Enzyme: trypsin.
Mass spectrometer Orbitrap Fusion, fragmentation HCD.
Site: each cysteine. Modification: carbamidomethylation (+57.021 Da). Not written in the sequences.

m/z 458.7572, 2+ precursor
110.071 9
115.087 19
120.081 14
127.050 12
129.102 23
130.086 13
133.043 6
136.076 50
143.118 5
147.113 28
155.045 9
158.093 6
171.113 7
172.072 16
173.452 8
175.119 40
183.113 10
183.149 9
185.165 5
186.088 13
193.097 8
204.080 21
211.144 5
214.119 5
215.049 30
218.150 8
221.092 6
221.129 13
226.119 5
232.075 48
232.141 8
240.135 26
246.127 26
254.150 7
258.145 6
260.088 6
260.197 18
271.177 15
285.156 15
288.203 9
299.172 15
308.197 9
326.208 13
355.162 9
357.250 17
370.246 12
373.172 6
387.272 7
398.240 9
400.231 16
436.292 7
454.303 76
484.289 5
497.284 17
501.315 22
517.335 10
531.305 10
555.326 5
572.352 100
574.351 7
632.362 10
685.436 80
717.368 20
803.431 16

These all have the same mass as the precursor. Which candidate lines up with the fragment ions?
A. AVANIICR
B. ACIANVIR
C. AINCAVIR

Best fit: B
A count of matched b and y ions gives 2 for A, 7 for B and 4 for C.

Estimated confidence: 0.99
Peak annotations:
y(1) +R: 175.12
y(2) +I: 288.20
y(3) +V: 387.27
y(4) +N: 501.32
y(5) +A: 572.35
y(6) +I: 685.44
b(2) +AC: 232.08
y(1)-NH3: 158.09
y(2)-NH3: 271.18
y(3)-NH3: 370.25
y(4)-NH3: 484.29
y(5)-NH3: 555.33
a(2): 204.08
ANV internal: 285.16
IAN internal: 299.17
IANV internal: 398.24
imm(C(cam)): 133.04